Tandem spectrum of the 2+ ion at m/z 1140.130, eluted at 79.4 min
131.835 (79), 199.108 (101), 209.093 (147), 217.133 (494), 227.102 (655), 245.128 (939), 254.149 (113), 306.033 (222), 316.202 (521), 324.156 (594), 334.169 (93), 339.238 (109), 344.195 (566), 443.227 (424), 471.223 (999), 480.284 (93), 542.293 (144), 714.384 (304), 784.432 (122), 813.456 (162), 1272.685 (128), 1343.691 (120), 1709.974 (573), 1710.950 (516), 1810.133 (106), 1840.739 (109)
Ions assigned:
  471.223 b4
  245.128 internal-PF
  227.102 b2
  324.156 b3
  1709.974 y17
  344.195 internal-PFV
  217.133 internal-PF-CO
  443.227 a4
  714.384 y6
  813.456 y7
  209.093 b2-H2O
  1272.685 y12
  254.149 internal-PVG
  199.108 a2
  480.284 y4
Assignment: [Delta:H(2)C(2)]-EAPFVPVGIAGFAAIVAYGLYK 40% / other 60%
Observed mass: 2278.245 Da

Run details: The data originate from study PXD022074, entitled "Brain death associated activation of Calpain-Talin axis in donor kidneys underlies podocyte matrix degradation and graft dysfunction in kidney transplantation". The biological material was derived from Homo sapiens. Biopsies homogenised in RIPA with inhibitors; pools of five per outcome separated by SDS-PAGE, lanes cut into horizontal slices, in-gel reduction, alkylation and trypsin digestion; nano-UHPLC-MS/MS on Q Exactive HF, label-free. The sample: run type: fraction series; material: kidney cortex biopsy, pooled; fraction: gel slice 23. Digestion: trypsin. Note that the instrument was Q Exactive HF.